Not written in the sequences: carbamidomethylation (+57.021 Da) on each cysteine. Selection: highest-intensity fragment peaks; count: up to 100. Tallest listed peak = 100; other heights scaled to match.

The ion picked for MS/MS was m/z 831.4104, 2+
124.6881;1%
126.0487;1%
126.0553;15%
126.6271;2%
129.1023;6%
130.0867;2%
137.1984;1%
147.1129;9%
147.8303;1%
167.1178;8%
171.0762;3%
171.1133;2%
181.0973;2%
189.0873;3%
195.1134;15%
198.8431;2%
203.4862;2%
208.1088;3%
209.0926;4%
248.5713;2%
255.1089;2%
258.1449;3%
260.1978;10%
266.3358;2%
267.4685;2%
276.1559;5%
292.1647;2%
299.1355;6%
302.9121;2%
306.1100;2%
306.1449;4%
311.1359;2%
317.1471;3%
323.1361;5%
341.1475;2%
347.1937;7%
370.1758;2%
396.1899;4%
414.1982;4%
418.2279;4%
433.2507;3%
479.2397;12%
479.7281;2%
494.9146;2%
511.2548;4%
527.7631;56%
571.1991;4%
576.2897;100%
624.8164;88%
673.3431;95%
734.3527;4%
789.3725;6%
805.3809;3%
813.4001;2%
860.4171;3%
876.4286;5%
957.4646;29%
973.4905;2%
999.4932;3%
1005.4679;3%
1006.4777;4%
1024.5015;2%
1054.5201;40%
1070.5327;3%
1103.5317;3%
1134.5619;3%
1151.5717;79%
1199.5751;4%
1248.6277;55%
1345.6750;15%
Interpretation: TSQPPPPPAGANEAAEK, 0.99
Elemental formula: C71H112N20O26
Theoretical neutral mass: 1660.8057 Da
Precursor error: +0.4 ppm
Share of listed intensity explained: 84%
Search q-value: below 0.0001
From protein: biotin synthase (FUG_LOCUS431632, A0A4E9EF55)
Position in protein: 45-61
Species: Gibberella zeae
Residues the ladder does not order: T1-S2, G10-E13
Fragment ions:
| m/z | ion |
|---|---|
| 147.11 | y1+ |
| 276.16 | y2+ |
| 347.19 | y3+ |
| 418.23 | y4+ |
| 789.37 | y8+ |
| 860.42 | y9+ |
| 957.46 | y10+ |
| 479.24 | y10++ |
| 1054.52 | y11+ |
| 527.76 | y11++ |
| 1151.57 | y12+ |
| 576.29 | y12++ |
| 1248.63 | y13+ |
| 624.82 | y13++ |
| 1345.68 | y14+ |
| 673.34 | y14++ |
| 189.09 | b2+ |
| 317.15 | b3+ |
| 414.20 | b4+ |
| 511.25 | b5+ |
| 129.10 | y1-H2O+ |
| 130.09 | y1-NH3+ |
| 258.14 | y2-H2O+ |
| 171.08 | b2-H2O+ |
| 299.14 | b3-H2O+ |
| 396.19 | b4-H2O+ |
| 167.12 | int(PP-CO) |
| 195.11 | int(PP) |
| 292.16 | int(PPP) |

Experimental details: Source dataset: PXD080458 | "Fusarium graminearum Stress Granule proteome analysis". Sample from Fusarium graminearum. Sample conditions: extract: stress granule-enriched fraction. Peptides were generated by digestion with trypsin. Acquisition was done on Q Exactive.